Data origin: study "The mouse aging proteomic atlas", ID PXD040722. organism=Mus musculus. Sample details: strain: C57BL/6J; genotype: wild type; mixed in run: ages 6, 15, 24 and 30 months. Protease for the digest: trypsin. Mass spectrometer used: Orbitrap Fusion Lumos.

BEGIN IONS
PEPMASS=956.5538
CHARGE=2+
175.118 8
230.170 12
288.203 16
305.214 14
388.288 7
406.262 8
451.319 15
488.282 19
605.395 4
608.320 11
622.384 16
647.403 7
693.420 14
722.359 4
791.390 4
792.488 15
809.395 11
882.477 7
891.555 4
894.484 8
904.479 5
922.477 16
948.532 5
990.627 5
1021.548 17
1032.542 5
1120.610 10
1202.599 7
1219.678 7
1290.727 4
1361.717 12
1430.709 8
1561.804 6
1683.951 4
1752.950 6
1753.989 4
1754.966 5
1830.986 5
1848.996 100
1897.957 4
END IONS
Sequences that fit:
1. (tmtpro)-TSDNSIVVVAGNK(tmtpro), probability 99%
Modified residues: a TMTpro tag on the N-terminus and a TMTpro tag on K13
Chemical formula: C70[13C]14H144N18[15N]4O27
Monoisotopic mass: 1911.0922 Da
Mass error: +0.4 ppm
Bonds covered: 10 of 12
Protein match: Myosin-binding protein C, fast-type (Mybpc2, Q5XKE0)
Protein's organism: Mus musculus
Observed mass: 1911.093 Da
Ion assignments:
451.319: y1
622.384: y3
693.420: y4
792.488: y5
891.555: y6
990.627: y7
406.262: b1
608.320: b3
722.359: b4
809.395: b5
922.477: b6
1021.548: b7
1120.610: b8
1219.678: b9
1290.727: b10
791.390: b5-H2O
894.484: a6
305.214: intact tag